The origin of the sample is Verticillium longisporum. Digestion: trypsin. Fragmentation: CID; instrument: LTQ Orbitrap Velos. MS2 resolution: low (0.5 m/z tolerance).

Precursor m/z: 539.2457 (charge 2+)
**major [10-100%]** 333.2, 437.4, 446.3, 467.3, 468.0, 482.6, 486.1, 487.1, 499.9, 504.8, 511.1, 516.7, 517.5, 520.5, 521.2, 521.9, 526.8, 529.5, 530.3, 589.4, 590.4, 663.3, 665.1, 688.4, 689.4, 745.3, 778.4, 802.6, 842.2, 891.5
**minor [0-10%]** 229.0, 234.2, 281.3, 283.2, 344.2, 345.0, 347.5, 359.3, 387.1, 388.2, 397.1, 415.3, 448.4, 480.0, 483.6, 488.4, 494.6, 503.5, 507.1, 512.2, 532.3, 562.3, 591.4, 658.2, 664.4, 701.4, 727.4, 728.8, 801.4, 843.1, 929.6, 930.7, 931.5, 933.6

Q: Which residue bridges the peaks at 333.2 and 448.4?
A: For a gap of 115.2, the match is aspartate (D), with residue mass 115.0.

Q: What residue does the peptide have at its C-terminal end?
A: The residue is lysine (K).

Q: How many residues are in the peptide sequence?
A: 9 residues in total.

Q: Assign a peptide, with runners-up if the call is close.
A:
1. ADLDTNDWK (99%)

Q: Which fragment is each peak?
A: 333.2 is y2; 397.1 is b4-H2O; 415.3 is b4; 446.3 is y7++; 448.4 is y3; 530.3 is precursor-H2O++; 562.3 is y4; 663.3 is y5; 664.4 is y5 isotope; 727.4 is b7-H2O; 745.3 is b7; 778.4 is y6; 891.5 is y7